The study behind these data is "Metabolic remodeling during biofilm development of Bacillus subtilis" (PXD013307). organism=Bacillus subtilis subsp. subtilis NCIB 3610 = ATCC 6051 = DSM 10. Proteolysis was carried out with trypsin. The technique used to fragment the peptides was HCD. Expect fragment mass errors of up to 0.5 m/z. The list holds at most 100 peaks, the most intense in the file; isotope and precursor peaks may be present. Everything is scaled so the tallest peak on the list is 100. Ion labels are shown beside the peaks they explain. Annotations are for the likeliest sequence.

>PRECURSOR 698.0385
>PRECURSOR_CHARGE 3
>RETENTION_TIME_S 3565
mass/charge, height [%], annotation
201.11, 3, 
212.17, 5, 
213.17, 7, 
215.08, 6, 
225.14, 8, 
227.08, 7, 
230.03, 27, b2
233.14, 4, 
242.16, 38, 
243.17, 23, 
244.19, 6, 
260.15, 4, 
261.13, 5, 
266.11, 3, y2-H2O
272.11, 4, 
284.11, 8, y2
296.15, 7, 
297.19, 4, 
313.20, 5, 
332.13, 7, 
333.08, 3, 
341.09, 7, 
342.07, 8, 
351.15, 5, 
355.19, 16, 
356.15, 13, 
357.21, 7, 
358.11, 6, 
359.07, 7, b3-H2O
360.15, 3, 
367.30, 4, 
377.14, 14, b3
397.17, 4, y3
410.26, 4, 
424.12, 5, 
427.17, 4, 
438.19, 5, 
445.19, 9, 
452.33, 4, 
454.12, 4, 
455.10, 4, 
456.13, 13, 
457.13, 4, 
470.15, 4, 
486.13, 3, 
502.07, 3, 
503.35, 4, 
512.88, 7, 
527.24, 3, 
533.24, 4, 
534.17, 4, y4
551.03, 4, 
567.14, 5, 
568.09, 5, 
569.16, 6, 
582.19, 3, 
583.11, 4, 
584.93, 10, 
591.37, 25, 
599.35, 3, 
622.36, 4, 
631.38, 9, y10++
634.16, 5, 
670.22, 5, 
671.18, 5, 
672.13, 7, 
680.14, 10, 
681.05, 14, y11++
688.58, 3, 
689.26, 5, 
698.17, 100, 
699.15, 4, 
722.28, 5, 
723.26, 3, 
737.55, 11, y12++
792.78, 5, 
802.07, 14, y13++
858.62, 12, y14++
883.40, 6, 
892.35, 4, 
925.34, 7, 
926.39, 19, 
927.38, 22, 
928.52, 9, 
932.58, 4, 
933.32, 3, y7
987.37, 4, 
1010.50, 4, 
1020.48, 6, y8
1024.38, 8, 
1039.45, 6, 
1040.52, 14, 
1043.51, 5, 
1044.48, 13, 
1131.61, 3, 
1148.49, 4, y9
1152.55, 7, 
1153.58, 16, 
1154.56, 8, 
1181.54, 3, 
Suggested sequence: DNFLELVLQSYVHHIHK
Confidence: very strong
Precursor mass error: +1.7 ppm | Intensity explained: 17% | Bonds covered: 12 of 16 | From protein: Uncharacterized protein YppE (yppE, P50833) | Residues: 80-96 | Taxon: Bacillus subtilis | Order not fixed by the main ion series: D1-N2, Y11-H13, H16-K17